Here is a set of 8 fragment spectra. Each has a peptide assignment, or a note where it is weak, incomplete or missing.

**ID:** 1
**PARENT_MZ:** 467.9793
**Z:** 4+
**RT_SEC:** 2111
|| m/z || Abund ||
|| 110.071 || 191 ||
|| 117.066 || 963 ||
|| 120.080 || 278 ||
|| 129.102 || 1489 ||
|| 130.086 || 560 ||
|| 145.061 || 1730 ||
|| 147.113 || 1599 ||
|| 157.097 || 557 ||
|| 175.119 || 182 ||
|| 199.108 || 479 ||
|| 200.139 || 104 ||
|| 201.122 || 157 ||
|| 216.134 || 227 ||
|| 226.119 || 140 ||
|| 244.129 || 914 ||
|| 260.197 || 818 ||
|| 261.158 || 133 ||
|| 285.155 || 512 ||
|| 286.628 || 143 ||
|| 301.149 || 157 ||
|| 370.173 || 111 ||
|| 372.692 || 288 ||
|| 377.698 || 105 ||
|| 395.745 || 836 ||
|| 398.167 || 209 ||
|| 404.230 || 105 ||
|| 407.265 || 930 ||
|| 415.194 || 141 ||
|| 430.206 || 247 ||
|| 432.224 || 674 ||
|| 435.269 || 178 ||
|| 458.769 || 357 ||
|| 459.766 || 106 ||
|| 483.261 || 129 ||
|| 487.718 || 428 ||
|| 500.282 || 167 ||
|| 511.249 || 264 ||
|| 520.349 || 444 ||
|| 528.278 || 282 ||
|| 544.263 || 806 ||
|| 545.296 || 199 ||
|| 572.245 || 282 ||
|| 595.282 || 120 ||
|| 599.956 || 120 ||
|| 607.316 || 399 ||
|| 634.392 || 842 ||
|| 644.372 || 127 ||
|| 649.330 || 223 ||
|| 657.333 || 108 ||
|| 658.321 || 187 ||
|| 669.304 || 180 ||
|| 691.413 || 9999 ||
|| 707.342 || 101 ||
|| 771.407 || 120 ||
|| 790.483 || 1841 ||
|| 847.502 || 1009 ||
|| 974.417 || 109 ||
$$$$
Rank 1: AGSMKD[Dehydrated]PLLDDHGDFIR
Reliability: 0.20
Lower-ranked matches: AGS[Dehydrated]MKDPLLDDHGDFIR - 0.20
The fragments leave the site open.
Fragment ions under the best match: 110.071 (imm(H)) | 120.080 (imm(F)) | 175.119 (y1) | 286.628 (b6++) | 372.692 (y6++) | 430.206 (y7++) | 435.269 (y3) | 487.718 (y8++) | 544.263 (y9++) | 572.245 (b6) | 599.956 (y16+++) | 607.316 (y5) | 649.330 (y11++) | 669.304 (b7) | 974.417 (y8)

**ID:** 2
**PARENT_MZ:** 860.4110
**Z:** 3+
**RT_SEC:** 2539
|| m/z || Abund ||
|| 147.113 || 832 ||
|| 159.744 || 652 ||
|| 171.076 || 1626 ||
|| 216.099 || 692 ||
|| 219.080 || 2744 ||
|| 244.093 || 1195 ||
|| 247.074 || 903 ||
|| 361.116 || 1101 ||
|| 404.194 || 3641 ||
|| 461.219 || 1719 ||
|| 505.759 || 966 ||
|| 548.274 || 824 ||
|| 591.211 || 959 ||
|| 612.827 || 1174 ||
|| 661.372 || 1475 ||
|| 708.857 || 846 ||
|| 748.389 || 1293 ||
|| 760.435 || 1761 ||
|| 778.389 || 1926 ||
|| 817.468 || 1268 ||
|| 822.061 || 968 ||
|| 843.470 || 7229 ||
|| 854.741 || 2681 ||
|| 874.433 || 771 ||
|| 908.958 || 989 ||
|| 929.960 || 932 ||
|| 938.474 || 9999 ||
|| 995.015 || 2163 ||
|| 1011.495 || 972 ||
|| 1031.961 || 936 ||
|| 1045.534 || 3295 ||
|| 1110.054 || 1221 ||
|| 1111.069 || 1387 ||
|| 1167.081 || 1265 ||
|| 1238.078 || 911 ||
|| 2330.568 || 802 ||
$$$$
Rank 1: DMNETLPGERPDTIH[Carbamidomethyl]LEGLPC[Carbamidomethyl]K
Reliability: 0.25
Lower-ranked matches: DMNETLPGERPDTIHLE[Carbamidomethyl]GLPC[Carbamidomethyl]K - 0.10
The fragments leave the site open.
Fragment ions under the best match: 147.113 (y1) | 216.099 (internal NE-CO) | 219.080 (a2) | 244.093 (internal NE) | 247.074 (b2) | 361.116 (b3) | 404.194 (y3) | 505.759 (y8++) | 591.211 (b5) | 612.827 (y10++) | 778.389 (y20+++) | 854.741 (parent-NH3+++) | 929.960 (y16-NH3++) | 938.474 (y16++) | 995.015 (y17++) | 1031.961 (b18++) | 1045.534 (y18++) | 1110.054 (y19++) | 1167.081 (y20++)

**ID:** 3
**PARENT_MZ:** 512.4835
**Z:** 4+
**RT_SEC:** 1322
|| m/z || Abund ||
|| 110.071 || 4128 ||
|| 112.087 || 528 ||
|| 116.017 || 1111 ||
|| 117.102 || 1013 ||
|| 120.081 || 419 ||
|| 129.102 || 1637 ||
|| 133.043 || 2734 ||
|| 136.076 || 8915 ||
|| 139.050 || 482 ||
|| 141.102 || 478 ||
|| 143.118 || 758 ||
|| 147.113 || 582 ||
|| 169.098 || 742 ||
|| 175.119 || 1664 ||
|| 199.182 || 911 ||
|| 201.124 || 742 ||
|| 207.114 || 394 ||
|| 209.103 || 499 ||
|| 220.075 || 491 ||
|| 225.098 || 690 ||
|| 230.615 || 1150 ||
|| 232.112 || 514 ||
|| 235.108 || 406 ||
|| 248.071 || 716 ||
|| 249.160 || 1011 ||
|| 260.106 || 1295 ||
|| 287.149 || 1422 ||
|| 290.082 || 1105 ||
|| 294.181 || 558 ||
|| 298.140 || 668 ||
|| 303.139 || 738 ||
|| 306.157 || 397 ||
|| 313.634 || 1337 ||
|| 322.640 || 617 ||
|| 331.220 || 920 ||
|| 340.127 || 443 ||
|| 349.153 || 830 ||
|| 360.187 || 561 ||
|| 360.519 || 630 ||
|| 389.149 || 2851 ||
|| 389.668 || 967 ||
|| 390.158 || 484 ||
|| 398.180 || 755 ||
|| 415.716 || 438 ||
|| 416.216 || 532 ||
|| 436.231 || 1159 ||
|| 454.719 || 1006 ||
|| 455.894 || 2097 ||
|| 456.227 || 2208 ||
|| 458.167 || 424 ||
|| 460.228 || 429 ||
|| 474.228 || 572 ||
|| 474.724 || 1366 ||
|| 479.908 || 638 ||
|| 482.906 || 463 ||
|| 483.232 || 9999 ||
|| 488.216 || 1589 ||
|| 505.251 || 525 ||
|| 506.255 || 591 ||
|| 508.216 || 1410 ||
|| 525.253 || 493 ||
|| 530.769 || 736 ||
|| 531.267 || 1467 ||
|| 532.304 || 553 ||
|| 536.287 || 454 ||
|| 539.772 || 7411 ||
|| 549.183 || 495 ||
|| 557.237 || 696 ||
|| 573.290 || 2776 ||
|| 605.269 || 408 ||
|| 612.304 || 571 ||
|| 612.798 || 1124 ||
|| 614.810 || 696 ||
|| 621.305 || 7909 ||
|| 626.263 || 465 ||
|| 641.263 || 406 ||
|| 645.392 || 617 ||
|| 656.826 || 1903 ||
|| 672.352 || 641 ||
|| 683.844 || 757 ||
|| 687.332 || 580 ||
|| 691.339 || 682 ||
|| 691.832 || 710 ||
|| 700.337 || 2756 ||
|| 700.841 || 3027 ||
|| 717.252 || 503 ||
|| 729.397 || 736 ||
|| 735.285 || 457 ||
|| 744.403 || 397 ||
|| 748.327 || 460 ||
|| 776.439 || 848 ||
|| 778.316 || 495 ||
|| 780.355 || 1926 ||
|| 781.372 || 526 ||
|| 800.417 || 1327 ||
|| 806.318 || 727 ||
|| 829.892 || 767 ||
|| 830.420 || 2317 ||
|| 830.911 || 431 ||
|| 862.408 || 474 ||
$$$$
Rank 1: VC[Carbamidomethyl]EVC[Carbamidomethyl]SAYLGLHDN[Ammonia-loss]DRR
Reliability: 0.70
Fragment ions: 110.071 (imm(H)) | 112.087 (imm(R-NH3)) | 133.043 (imm(C(cam))) | 136.076 (imm(Y)) | 175.119 (y1) | 207.114 (internal AY-CO) | 220.075 (internal C[Carbamidomethyl]S-CO) | 232.112 (a2) | 235.108 (internal AY) | 248.071 (internal C[Carbamidomethyl]S) | 260.106 (b2) | 290.082 (internal C[Carbamidomethyl]E) | 331.220 (y2) | 360.187 (y9+++) | 360.519 (y9+++ iso1) | 389.149 (b3) | 389.668 (y6-NH3++) | 398.180 (y6++) | 454.719 (y7++) | 474.228 (y8-H2O++) | 474.724 (y8-NH3++) | 483.232 (y8++) | 488.216 (b4) | 525.253 (y4-H2O) | 530.769 (y9-H2O++) | 531.267 (y9-NH3++) | 539.772 (y9++) | 549.183 (internal C[Carbamidomethyl]EVC[Carbamidomethyl]) | 612.304 (y10-H2O++) | 612.798 (y10-NH3++) | 621.305 (y10++) | 641.263 (y5-NH3) | 656.826 (y11++) | 691.339 (y12-H2O++) | 691.832 (y12-NH3++) | 700.337 (y12++) | 700.841 (y12++ iso1) | 735.285 (b6) | 778.316 (y6-NH3) | 780.355 (y13++) | 806.318 (b7) | 829.892 (y14++)

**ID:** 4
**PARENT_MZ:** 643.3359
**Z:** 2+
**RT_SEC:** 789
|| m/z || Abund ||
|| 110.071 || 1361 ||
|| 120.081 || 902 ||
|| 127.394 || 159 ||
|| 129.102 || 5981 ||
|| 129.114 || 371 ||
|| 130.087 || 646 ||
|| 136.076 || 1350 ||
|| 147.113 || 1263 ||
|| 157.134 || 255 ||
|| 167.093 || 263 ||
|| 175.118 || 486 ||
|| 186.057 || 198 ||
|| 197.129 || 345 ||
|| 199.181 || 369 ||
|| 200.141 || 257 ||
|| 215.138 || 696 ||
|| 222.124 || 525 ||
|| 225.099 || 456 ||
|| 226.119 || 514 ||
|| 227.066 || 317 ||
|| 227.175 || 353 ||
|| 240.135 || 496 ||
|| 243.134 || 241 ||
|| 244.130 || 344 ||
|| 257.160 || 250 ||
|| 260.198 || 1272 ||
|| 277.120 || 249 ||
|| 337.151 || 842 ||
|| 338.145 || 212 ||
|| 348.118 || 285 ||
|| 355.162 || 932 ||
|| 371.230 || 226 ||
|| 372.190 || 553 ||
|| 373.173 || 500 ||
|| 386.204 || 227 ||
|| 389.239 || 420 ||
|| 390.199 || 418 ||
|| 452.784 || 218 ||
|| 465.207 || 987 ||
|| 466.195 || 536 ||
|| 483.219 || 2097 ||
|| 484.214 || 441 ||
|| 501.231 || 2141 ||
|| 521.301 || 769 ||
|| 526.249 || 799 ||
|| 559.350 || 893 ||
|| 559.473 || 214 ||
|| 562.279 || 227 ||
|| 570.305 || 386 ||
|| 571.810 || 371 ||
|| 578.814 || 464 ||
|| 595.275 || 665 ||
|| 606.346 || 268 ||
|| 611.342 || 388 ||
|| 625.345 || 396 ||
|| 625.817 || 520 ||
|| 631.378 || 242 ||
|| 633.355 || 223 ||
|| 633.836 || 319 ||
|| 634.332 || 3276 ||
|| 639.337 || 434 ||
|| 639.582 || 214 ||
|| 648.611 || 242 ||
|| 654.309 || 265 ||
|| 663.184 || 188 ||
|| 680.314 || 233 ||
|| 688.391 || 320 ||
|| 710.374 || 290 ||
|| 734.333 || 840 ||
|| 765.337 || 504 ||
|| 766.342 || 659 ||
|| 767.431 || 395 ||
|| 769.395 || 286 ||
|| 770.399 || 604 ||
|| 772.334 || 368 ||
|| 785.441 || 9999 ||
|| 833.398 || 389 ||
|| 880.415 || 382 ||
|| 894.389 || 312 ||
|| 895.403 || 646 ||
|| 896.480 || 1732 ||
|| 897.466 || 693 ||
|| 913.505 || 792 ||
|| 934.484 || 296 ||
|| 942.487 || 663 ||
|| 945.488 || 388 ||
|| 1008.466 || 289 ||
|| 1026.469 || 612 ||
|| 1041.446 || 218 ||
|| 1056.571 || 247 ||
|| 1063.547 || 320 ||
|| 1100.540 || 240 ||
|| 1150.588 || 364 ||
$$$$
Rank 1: EN[Deamidated]KQPEGLELK
Reliability: 0.99
Modified residues: deamidation on N2
Chemical formula: C55H92N14O21
Precursor error: +0.9 ppm
From protein: Caspase activity and apoptosis inhibitor 1 (CAAP1, Q9H8G2)
Location: 235-245
Fragment ions: 129.102 (y1-H2O) | 130.087 (y1-NH3) | 147.113 (y1) | 215.138 (internal LE-CO) | 226.119 (internal QP) | 227.066 (b2-H2O) | 243.134 (internal LE) | 244.130 (internal N[Deamidated]K) | 257.160 (internal KQ) | 260.198 (y2) | 355.162 (b3-H2O) | 371.230 (y3-H2O) | 372.190 (internal N[Deamidated]KQ) | 373.173 (b3) | 389.239 (y3) | 483.219 (b4-H2O) | 501.231 (b4) | 521.301 (y9++) | 526.249 (internal PEGLE) | 559.350 (y5) | 570.305 (y10-NH3++) | 578.814 (y10++) | 634.332 (parent-H2O++) | 639.337 (internal PEGLEL) | 688.391 (y6) | 766.342 (b7-H2O) | 767.431 (y7-H2O) | 785.441 (y7) | 880.415 (b8-NH3) | 896.480 (y8-NH3) | 913.505 (y8) | 1008.466 (b9-H2O) | 1026.469 (b9)

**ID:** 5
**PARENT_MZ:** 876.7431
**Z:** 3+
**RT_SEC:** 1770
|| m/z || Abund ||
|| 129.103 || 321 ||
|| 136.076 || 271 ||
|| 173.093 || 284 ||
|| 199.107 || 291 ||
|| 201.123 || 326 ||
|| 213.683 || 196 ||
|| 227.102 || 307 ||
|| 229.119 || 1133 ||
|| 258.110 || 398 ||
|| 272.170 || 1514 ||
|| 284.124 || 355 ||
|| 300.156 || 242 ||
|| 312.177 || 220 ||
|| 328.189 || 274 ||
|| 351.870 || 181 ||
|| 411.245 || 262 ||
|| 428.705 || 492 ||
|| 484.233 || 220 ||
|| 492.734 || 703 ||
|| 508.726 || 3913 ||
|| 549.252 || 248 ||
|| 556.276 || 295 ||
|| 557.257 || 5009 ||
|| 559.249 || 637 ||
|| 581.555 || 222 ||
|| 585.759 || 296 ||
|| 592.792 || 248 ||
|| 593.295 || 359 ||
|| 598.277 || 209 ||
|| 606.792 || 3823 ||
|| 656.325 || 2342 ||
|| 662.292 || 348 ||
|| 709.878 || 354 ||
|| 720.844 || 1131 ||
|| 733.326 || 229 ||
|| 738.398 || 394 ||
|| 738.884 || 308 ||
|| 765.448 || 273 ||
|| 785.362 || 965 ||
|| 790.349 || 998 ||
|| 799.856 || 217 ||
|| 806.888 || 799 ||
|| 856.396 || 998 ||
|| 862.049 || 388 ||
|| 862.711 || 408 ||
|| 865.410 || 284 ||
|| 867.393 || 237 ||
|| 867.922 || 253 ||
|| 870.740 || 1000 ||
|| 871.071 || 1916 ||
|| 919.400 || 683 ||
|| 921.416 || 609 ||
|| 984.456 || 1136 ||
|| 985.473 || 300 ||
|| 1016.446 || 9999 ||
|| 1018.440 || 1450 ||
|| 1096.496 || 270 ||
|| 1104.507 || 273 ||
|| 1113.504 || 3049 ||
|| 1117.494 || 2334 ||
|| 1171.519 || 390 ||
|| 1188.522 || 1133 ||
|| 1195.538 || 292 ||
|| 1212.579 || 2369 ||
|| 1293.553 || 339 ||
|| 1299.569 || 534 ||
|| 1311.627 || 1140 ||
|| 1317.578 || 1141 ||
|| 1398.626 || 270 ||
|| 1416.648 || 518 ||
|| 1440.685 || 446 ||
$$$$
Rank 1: [Delta:H(2)C(2)]-KAEEATEAQEVVEATPEGAC[Carbamidomethyl]TEPR
Reliability: 0.30
Fragment ions: 173.093 (internal AT) | 199.107 (internal TP) | 201.123 (internal EV-CO) | 227.102 (internal PE) | 229.119 (internal EV) | 258.110 (internal QE) | 272.170 (y2) | 284.124 (internal PEG) | 300.156 (internal VEA) | 428.705 (b8++) | 484.233 (b4) | 492.734 (b9++) | 508.726 (y9++) | 557.257 (b10++) | 559.249 (y10++) | 585.759 (y11-H2O++) | 598.277 (b11-NH3++) | 606.792 (b11++) | 656.325 (b6) | 662.292 (y5) | 720.844 (b13++) | 733.326 (y6) | 785.362 (b7) | 790.349 (y7) | 806.888 (b15++) | 856.396 (b8) | 870.740 (parent-H2O+++) | 871.071 (parent-NH3+++) | 919.400 (y8) | 984.456 (b9) | 1016.446 (y9) | 1113.504 (b10) | 1117.494 (y10) | 1171.519 (y11-NH3) | 1188.522 (y11) | 1195.538 (b11-NH3) | 1212.579 (b11) | 1299.569 (y12-H2O) | 1311.627 (b12) | 1317.578 (y12) | 1398.626 (y13-H2O) | 1416.648 (y13) | 1440.685 (b13)

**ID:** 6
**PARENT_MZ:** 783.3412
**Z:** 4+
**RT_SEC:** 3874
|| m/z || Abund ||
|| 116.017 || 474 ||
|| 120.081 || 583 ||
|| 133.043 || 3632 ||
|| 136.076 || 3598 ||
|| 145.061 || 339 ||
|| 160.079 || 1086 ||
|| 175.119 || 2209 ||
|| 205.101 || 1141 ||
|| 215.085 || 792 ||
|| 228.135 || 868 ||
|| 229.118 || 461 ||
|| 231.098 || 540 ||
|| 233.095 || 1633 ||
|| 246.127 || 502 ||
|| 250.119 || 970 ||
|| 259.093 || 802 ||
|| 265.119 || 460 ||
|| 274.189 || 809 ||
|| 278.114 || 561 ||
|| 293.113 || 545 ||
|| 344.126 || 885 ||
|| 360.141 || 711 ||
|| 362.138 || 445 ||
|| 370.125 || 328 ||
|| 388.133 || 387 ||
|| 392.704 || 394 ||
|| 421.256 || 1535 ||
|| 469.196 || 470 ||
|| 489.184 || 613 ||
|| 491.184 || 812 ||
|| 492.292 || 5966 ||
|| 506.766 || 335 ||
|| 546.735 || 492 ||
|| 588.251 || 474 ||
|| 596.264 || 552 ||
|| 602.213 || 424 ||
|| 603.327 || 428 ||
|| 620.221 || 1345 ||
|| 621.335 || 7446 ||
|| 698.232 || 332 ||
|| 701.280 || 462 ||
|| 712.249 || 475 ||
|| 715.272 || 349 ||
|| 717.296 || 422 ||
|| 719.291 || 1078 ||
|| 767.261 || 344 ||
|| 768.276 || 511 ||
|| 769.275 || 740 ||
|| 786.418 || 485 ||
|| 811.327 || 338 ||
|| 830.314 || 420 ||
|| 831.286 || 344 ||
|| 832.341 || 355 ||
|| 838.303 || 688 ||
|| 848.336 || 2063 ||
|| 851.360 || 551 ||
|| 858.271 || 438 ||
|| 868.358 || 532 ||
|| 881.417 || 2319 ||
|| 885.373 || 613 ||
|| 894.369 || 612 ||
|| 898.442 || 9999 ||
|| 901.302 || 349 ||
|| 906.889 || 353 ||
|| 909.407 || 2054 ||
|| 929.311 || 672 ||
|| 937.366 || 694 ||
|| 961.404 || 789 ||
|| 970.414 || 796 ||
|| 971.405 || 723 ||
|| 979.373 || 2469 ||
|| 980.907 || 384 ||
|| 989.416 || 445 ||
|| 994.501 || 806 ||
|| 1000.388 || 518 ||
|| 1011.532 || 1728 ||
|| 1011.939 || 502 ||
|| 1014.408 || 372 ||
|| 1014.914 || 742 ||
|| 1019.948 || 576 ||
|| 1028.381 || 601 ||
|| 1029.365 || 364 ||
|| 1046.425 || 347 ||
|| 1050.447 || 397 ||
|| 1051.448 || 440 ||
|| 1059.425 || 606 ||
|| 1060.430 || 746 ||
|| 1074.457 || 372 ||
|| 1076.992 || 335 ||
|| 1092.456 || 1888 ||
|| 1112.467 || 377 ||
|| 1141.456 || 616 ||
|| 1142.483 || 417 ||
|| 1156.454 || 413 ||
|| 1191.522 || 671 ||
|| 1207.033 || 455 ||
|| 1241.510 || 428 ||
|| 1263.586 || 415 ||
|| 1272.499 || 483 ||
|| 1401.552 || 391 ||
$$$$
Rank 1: MTEEEVEMLVAGHEDSN[Deamidated]GC[Carbamidomethyl]INYEAFVR
Reliability: 0.85
Modified residues: deamidation on N17 and carbamidomethylation on C19
Chemical formula: C131H200N34O49S3
Precursor error: -0.3 ppm
From protein: Myosin light polypeptide 6 (MYL6, P60660)
Location: 120-146
Fragment ions: 120.081 (imm(F)) | 133.043 (imm(C(cam))) | 136.076 (imm(Y)) | 175.119 (y1) | 205.101 (a2) | 215.085 (b2-H2O) | 228.135 (internal IN) | 229.118 (internal EV) | 231.098 (internal TE) | 233.095 (b2) | 250.119 (internal NY-CO) | 259.093 (internal EE) | 265.119 (internal YE-CO) | 274.189 (y2) | 278.114 (internal NY) | 293.113 (internal YE) | 344.126 (b3-H2O) | 360.141 (internal TEE) | 362.138 (b3) | 370.125 (internal EEE-H2O) | 388.133 (internal EEE) | 392.704 (y6++) | 421.256 (y3) | 489.184 (internal TEEE) | 491.184 (b4) | 492.292 (y4) | 602.213 (b5-H2O) | 603.327 (y5-H2O) | 620.221 (b5) | 621.335 (y5) | 701.280 (b6-H2O) | 719.291 (b6) | 830.314 (b7-H2O) | 848.336 (b7) | 881.417 (y7-NH3) | 885.373 (b16-H2O++) | 894.369 (b16++) | 898.442 (y7) | 961.404 (y17-H2O++) | 970.414 (y17++) | 971.405 (b18-H2O++) | 979.373 (b8) | 994.501 (y8-NH3) | 1011.532 (y8) | 1019.948 (y18++) | 1074.457 (b9-H2O) | 1092.456 (b9) | 1191.522 (b10)

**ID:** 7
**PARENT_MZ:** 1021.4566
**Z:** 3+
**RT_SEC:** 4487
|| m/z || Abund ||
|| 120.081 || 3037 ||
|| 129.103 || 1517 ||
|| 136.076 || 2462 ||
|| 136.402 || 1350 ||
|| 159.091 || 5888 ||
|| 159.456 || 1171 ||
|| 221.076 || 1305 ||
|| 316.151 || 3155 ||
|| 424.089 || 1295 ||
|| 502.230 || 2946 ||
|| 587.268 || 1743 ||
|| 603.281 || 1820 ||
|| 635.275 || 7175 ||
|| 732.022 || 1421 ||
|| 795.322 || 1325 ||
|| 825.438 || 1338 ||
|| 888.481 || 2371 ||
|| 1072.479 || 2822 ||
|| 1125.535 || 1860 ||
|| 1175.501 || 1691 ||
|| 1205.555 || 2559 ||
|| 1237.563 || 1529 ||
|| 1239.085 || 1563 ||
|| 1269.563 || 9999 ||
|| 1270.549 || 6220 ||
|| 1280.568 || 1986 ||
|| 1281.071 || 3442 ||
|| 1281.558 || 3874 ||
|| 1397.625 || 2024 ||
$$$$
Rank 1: SDLWSC[Carbamidomethyl]GITAIEMAEGAPPLC[Carbamidomethyl]DM[Oxidation]HPMR as its M+1 isotope
Reliability: 0.35
Lower-ranked matches: SDLWSC[Carbamidomethyl]GITAIEMAEGAPPLC[Carbamidomethyl]DMHPM[Oxidation]R as its M+1 isotope - 0.25
The fragments leave the site open.
Fragment ions under the best match: 159.091 (imm(W)) | 316.151 (b3) | 502.230 (b4) | 603.281 (y10-CH4SO++) | 635.275 (y10++) | 1205.555 (y10-CH4SO) | 1269.563 (y10) | 1280.568 (y23++) | 1281.071 (y23++ iso1) | 1397.625 (y12)

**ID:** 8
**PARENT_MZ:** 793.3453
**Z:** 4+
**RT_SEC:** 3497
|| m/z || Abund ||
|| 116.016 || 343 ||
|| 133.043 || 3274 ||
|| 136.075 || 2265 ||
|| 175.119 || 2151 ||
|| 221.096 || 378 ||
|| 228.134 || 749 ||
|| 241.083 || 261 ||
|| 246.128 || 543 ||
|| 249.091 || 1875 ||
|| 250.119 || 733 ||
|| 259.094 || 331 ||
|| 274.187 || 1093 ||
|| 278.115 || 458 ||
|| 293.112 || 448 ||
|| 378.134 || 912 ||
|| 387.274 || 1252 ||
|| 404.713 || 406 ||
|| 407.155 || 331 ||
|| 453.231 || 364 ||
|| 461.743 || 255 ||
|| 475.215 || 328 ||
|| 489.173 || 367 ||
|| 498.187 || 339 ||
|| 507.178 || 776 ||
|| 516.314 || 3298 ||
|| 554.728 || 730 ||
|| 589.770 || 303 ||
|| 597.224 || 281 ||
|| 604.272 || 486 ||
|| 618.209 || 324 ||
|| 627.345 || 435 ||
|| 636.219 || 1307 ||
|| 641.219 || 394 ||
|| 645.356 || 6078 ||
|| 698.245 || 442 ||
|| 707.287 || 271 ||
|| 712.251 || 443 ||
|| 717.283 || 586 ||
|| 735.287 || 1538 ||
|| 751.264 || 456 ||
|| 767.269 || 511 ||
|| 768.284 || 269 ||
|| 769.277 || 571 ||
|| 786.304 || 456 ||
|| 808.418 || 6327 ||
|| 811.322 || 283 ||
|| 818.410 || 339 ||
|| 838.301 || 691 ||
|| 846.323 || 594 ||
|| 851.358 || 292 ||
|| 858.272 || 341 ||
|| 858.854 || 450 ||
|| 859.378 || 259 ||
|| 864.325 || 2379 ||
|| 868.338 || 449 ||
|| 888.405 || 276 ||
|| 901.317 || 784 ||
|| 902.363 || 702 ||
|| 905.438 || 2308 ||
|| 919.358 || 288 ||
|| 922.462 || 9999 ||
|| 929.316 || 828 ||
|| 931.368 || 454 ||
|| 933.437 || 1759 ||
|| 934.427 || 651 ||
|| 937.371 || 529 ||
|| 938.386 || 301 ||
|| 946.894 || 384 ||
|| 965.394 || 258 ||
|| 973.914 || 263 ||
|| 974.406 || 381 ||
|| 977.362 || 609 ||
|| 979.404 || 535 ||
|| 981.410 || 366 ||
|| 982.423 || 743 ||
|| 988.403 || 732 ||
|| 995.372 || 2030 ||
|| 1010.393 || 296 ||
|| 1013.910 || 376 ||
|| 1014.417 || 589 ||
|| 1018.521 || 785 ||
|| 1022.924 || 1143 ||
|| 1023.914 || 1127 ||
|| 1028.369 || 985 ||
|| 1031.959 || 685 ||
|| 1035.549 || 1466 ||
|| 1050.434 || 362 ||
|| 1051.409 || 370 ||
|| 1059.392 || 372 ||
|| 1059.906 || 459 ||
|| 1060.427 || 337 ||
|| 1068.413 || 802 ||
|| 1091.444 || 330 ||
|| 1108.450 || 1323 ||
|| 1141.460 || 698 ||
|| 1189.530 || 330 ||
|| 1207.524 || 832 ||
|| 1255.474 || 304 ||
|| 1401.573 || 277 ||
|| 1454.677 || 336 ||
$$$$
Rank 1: M[Oxidation]TEEEVEMLVAGHEDSN[Deamidated]GC[Carbamidomethyl]INYEELVR
Reliability: 0.90
Modified residues: oxidation on M1, deamidation on N17 and carbamidomethylation on C19
Chemical formula: C130H204N34O52S3
Precursor error: -0.2 ppm
From protein: Isoform Smooth muscle of Myosin light polypeptide 6 (MYL6, P60660-2)
Location: 120-146
Fragment ions: 133.043 (imm(C(cam))) | 136.075 (imm(Y)) | 175.119 (y1) | 221.096 (a2) | 228.134 (internal IN) | 241.083 (internal EE-H2O) | 249.091 (b2) | 250.119 (internal NY-CO) | 259.094 (internal EE) | 274.187 (y2) | 278.115 (internal NY) | 293.112 (internal YE) | 378.134 (b3) | 387.274 (y3) | 404.713 (y6++) | 407.155 (internal NYE) | 489.173 (b4-H2O) | 507.178 (b4) | 516.314 (y4) | 589.770 (y9-NH3++) | 618.209 (b5-H2O) | 627.345 (y5-H2O) | 636.219 (b5) | 645.356 (y5) | 707.287 (a6) | 717.283 (b6-H2O) | 735.287 (b6) | 808.418 (y6) | 846.323 (b7-H2O) | 858.854 (b15++) | 864.325 (b7) | 902.363 (b16++) | 905.438 (y7-NH3) | 922.462 (y7) | 931.368 (b8-CH4SO) | 938.386 (y16-NH3++) | 946.894 (y16++) | 973.914 (y17-NH3++) | 977.362 (b8-H2O) | 979.404 (b18-H2O++) | 982.423 (y17++) | 988.403 (b18++) | 995.372 (b8) | 1018.521 (y8-NH3) | 1031.959 (y18++) | 1035.549 (y8) | 1059.906 (b19-NH3++) | 1068.413 (b19++) | 1108.450 (b9) | 1207.524 (b10) | 1454.677 (y12)

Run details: Sample source (organism): Homo sapiens. Conditions of this sample: material: cell lysate affinity pull-down. Digestion: trypsin. Peptides were fragmented with HCD and the spectra were recorded on Q Exactive Plus.